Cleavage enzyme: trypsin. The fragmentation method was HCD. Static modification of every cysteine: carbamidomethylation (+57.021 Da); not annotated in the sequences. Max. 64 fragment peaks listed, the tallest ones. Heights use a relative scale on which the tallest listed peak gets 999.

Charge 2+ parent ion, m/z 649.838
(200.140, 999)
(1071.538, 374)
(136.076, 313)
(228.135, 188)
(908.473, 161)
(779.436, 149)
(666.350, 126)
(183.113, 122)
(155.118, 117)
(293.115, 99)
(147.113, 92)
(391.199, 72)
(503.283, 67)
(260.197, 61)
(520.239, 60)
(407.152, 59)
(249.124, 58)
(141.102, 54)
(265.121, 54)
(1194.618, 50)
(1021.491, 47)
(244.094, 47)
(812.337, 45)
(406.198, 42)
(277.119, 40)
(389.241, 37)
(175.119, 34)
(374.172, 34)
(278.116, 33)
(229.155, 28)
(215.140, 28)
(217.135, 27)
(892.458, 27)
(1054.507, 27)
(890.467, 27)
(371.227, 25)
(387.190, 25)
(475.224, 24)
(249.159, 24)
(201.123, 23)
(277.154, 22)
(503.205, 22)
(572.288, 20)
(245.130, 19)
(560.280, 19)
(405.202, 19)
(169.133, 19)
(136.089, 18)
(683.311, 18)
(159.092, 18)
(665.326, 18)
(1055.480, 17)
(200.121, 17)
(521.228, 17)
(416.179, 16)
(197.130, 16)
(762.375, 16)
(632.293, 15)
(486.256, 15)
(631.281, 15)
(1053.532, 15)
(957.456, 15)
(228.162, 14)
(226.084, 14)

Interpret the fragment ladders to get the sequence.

A precursor at m/z 649.838 with charge 2+ means a neutral mass of 1297.661 Da.

Take water plus a proton (19.018) as the start and read the y series from the C-terminus:
y1 147.113: +128.095 = K
y2 260.197: +113.084 = L/I
y3 389.241: +129.044 = E
y4 503.283: +114.042 = N
y5 666.350: +163.067 = Y
y6 779.436: +113.086 = L/I
y7 908.473: +129.037 = E
y8 1071.538: +163.065 = Y
Remainder from the last y ion to MH+: 227.13 = possibly A + R, or L/I + N, or Q + V

In the b series, reading runs from the N-terminus and begins at a proton (1.007):
b2 228.135: +227.128 = possibly A + R, or L/I + N, or Q + V
b3 391.199: +163.064 = Y
b4 520.239: +129.040 = E

Putting the steps together: <227.128>YELYNELK. This is not a full sequence. L = Leu or Ile.

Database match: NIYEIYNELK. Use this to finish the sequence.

- NI: calculated 227.127, observed 227.128
Total: 1297.655 Da calculated, 1297.661 Da from the precursor.

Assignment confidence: near certain, 99%
Peak assignments: 147.113 -> y1 +K, 260.197 -> y2 +L, 389.241 -> y3 +E, 503.283 -> y4 +N, 666.350 -> y5 +Y, 779.436 -> y6 +I, 908.473 -> y7 +E, 1071.538 -> y8 +Y, 228.135 -> b2 +NI, 391.199 -> b3 +Y, 520.239 -> b4 +E, 371.227 -> y3-H2O, 486.256 -> y4-NH3, 890.467 -> y7-H2O, 1053.532 -> y8-H2O, 1054.507 -> y8-NH3, 374.172 -> b3-NH3, 200.140 -> a2, 226.084 -> internal NE-H2O, 244.094 -> internal NE, 249.159 -> internal IY-CO, 265.121 -> internal YE-CO, 277.154 -> internal IY, 278.116 -> internal YN, 293.115 -> internal YE, 406.198 -> internal IYE, 136.076 -> imm. Y